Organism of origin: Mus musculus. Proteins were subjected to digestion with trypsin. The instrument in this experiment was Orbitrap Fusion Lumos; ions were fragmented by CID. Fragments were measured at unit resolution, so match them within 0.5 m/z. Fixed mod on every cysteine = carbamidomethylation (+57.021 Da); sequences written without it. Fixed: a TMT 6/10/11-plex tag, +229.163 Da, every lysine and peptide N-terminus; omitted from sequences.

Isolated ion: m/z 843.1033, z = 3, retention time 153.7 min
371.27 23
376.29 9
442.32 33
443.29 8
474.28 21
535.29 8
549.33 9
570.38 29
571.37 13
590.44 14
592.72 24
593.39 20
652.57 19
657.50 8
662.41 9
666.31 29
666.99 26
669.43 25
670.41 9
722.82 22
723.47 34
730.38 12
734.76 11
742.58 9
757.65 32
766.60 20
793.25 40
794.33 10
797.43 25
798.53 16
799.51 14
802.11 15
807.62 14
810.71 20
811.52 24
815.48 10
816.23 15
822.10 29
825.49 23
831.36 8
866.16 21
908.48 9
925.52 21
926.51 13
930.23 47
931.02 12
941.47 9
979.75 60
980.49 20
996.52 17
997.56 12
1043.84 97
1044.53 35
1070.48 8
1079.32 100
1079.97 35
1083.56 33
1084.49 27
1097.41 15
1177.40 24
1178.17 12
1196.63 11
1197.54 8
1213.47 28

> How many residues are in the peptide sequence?
Number of residues: 20.

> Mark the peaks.
371.27 = y3 | 442.32 = y4 | 443.29 = y4 isotope | 474.28 = b2-H2O | 535.29 = b7++ | 570.38 = y5 | 571.37 = y5 isotope | 666.31 = b9++ | 669.43 = y6 | 670.41 = y6 isotope | 730.38 = y13++ | 766.60 = b11++ | 797.43 = y7 | 798.53 = y7 isotope | 802.11 = b12++ | 866.16 = b13++ | 908.48 = y8-NH3 | 925.52 = y8 | 926.51 = y8 isotope | 930.23 = b14++ | 941.47 = b6 | 979.75 = b15++ | 996.52 = y9 | 997.56 = y9 isotope | 1043.84 = b16++ | 1079.32 = b17++ | 1083.56 = y10 | 1084.49 = y10 isotope | 1177.40 = b19++ | 1196.63 = y11 | 1197.54 = y11 isotope

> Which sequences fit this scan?
DM[Oxidation]HQALQDFLSAQQVQAPVR, probability 99%

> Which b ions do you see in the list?
b6, b7, b9, b11, b12, b13, b14, b15, b16, b17 and b19.

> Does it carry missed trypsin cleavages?
Count: 0.